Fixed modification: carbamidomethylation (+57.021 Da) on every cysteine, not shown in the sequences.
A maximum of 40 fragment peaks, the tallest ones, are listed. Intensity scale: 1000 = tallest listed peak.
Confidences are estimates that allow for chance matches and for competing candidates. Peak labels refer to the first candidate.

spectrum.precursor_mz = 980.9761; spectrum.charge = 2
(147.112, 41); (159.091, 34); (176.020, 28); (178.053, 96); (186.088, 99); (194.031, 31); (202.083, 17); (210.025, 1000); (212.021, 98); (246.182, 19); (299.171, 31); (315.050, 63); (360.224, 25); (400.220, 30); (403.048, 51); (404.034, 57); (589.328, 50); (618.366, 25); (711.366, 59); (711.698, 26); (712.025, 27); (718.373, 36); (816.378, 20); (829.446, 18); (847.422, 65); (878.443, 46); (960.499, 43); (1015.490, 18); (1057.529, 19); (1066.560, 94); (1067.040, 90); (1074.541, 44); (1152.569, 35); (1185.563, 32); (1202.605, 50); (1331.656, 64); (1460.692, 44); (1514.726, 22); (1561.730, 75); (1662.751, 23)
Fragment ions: y_1 = 147.112, b_2 = 186.088, y_2 = 246.182, b_3 = 299.171, y_3 = 360.224, b_4 = 400.220, y_5 = 589.328, y_6 = 718.373, y_7 = 847.422, y_8 = 960.499, y_9-NH3 = 1057.529, y_9 = 1074.541, y_10-NH3 = 1185.563, y_10 = 1202.605, y_11 = 1331.656, y_12 = 1460.692, y_13 = 1561.730, y_14 = 1662.751
Top hit: ANLTTEEQNLEETQNVK
Probability correct: 0.99
Molecular formula: C80H133N23O34 | Theoretical neutral mass: 1959.9385 Da | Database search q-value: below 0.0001 | Precursor neutral mass: 1959.938 Da

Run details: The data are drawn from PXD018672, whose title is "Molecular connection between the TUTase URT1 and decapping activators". Sampled organism(s): Arabidopsis thaliana. The digestion used trypsin.